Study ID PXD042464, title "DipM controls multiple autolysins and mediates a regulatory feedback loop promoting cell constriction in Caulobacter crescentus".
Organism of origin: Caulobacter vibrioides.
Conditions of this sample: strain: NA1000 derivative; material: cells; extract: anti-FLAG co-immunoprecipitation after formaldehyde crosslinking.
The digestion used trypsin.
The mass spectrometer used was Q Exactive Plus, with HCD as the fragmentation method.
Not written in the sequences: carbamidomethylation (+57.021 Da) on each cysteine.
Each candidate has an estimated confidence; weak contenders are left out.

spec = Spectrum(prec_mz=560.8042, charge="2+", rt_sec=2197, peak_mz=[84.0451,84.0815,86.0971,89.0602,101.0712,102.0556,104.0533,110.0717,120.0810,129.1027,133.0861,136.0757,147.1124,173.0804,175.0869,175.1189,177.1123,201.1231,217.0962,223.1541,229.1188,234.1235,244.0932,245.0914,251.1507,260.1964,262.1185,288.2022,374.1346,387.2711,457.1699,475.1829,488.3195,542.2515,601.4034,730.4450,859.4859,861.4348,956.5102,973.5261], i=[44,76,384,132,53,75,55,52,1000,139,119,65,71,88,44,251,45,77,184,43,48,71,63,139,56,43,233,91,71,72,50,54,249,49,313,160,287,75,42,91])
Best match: FNEELTVIR (0.99)
Modifications: none
Formula: C50H81N13O16
Calculated mass: 1119.5924 Da
Share of listed intensity explained: 71%
Protein match: Multidrug resistance efflux pump (CCNA_02174, A0A0H3CA08)
Protein positions: 182-190
Taxon: Caulobacter vibrioides
Precursor neutral mass: 1119.594 Da
Assigned peaks: [(120.0810, "imm. F"), (86.0971, "imm. L/I"), (601.4034, "y5+"), (859.4859, "y7+"), (175.1189, "y1+"), (488.3195, "y4+"), (262.1185, "b2+"), (730.4450, "y6+"), (245.0914, "b2-NH3+"), (288.2022, "y2+"), (973.5261, "y8+"), (201.1231, "int. TV"), (102.0556, "imm. E"), (387.2711, "y3+"), (234.1235, "a2+"), (374.1346, "b3-NH3+"), (244.0932, "int. NE"), (84.0451, "imm. E-H2O"), (956.5102, "y8-NH3+")]